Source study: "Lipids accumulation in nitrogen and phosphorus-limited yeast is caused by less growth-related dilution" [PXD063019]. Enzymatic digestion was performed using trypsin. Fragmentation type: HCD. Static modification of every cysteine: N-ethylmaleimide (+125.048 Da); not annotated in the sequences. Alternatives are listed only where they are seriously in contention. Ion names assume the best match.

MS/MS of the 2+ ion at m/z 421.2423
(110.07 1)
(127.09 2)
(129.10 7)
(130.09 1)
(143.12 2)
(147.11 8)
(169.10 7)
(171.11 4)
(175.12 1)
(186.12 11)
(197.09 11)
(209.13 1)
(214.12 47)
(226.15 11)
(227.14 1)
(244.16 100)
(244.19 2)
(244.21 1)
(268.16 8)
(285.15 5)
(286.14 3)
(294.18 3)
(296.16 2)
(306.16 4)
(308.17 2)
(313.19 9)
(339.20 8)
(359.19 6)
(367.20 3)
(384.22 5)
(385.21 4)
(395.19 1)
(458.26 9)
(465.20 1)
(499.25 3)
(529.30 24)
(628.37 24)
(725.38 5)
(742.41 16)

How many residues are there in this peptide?
A total of 8 residues.

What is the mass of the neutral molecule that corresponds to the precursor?
840.470 Da, from (m/z − 1.00728) × 2.

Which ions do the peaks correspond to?
147.11 → y1
244.16 → y2
359.19 → y3
458.26 → y4
529.30 → y5
628.37 → y6
742.41 → y7
214.12 → b2
313.19 → b3
384.22 → b4
129.10 → y1-18
130.09 → y1-17
226.15 → y2-18
227.14 → y2-17
725.38 → y7-17
197.09 → b2-17
296.16 → b3-17
367.20 → b4-17
186.12 → a2
143.12 → int. VA-28
171.11 → int. VA
285.15 → int. NVA
286.14 → int. AVD
385.21 → int. VAVD

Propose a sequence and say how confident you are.
VNVAVDPK
Probability correct: 99%

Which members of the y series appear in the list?
y1, y2, y3, y4, y5, y6 and y7.

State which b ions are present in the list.
b2, b3 and b4.

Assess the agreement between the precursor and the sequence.
From the calculated m/z, 421.2425, an error of -0.6 ppm follows.